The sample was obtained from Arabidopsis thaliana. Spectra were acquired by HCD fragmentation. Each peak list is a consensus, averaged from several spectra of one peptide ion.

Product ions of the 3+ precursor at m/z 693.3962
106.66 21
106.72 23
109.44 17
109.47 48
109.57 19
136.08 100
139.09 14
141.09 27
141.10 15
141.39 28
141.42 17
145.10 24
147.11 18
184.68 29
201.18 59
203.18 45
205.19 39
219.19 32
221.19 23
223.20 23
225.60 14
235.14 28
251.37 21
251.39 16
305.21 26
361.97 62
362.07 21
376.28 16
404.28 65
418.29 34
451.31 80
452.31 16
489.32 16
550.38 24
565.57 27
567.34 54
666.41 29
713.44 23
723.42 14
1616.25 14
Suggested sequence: (+304.21)-VYVGQGDSGVVYVK(+304.21), 0.99
Modified residues: an iTRAQ 8-plex tag on the N-terminus and an iTRAQ 8-plex tag on K14
Calculated mass: 2077.1669 Da
Cleavages seen: 7 of 13
Species: Arabidopsis thaliana
Peaks accounted for: 451.31 is y1, 550.38 is y2, 713.44 is y3, 404.28 is b1, 567.34 is b2, 666.41 is b3, 723.42 is b4, 136.08 is Y immonium, 305.21 is intact tag, 452.31 is y1 13C